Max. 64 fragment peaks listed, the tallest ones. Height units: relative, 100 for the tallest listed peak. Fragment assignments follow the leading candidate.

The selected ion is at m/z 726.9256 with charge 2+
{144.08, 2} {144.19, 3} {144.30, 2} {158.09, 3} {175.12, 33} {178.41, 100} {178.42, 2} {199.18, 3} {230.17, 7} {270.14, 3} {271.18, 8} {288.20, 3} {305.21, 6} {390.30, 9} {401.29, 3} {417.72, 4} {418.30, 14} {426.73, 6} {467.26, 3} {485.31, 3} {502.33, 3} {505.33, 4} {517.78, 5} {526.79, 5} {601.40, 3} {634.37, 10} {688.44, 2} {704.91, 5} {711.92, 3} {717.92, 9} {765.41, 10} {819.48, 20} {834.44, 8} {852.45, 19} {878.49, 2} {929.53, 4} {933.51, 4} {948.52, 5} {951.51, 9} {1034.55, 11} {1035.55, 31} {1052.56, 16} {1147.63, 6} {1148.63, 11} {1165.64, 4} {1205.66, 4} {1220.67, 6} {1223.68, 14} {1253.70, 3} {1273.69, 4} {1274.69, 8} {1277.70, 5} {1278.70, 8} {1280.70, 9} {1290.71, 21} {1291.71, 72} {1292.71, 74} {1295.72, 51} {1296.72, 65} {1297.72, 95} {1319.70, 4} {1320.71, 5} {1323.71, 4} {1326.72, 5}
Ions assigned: y1 (175.12), y9 (1035.55), y7 (819.48), b5 (852.45), b7 (1052.56), b1 (418.30), b7-18 (1034.55), b4 (765.41), b3 (634.37), precursor-18^2 (717.92), b6 (951.51), a1 (390.30), y2-17 (271.18), b5-18 (834.44), intact tag (305.21), b8-18 (1147.63), y8 (948.52), b2 (505.33), b8 (1165.64), b6-18 (933.51), y2 (288.20), y4 (502.33), y3 (401.29), y5 (601.40), y4-17 (485.31), y1-17 (158.09), y6 (688.44)
Best hit: (+304.21)-LSEMSVTLLR
Match confidence: 0.99
PTMs: a TMTpro tag on the N-terminus; Chemical formula: C57[13C]7H114N14[15N]2O19S; Monoisotopic mass: 1451.8342 Da; Mass error: +1.7 ppm; Explained intensity: 29%; Protein match: Kinesin-like protein KIF1A (KIF1A, Q12756); Position in protein: 1481-1490; Species: Homo sapiens; Residues the ladder does not order: none

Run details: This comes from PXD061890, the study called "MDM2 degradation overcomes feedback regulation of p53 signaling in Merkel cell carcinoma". The sample derives from Homo sapiens. The protein sample was treated with trypsin for digestion. Instrument: Orbitrap Fusion Lumos; fragmentation: HCD.